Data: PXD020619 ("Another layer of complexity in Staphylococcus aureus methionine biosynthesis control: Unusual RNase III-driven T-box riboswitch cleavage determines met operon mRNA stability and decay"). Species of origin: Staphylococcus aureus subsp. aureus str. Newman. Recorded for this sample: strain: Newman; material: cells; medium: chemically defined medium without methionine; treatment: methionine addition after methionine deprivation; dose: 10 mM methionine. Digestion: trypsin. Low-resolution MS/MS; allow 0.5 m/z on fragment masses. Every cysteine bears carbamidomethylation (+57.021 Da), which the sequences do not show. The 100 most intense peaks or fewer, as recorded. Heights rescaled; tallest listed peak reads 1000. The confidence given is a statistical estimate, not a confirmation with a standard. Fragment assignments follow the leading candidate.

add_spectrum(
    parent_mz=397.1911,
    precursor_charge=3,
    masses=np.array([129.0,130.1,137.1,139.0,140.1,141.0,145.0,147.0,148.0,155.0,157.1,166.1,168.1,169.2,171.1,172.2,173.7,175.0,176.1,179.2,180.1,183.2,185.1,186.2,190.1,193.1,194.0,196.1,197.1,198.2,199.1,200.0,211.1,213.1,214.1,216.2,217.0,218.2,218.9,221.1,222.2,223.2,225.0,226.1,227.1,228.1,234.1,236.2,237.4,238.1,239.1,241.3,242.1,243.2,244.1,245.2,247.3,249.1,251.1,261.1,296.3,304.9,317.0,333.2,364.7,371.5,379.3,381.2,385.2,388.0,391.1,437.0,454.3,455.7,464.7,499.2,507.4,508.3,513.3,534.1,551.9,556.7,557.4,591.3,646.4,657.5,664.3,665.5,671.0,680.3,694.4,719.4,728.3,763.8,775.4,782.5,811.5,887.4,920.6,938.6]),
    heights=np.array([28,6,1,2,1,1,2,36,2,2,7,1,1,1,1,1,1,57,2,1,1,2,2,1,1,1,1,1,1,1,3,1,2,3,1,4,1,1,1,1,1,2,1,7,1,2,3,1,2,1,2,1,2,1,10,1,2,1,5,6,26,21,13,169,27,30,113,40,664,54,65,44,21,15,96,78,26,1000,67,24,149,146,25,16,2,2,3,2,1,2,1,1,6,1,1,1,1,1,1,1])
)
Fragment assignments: {"454.3": "y4", "296.3": "y5²⁺", "364.7": "y6²⁺", "464.7": "y8²⁺", "508.3": "y9²⁺", "551.9": "y10²⁺", "175.0": "b2", "129.0": "y1-H2O", "379.3": "y3-H2O", "499.2": "y9-H2O²⁺", "333.2": "y9-H2O³⁺", "513.3": "b10-H2O²⁺"}
Best hit: SSSSLHHGYSK (almost certain)
PTMs: none | Molecular formula: C50H76N16O18 | Theoretical neutral mass: 1188.5523 Da | Error: -0.7 ppm | Intensity explained: 57% | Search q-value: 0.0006 | Precursor neutral mass: 1188.551 Da | Order not shown by the fragments: S4-L5, G8-K11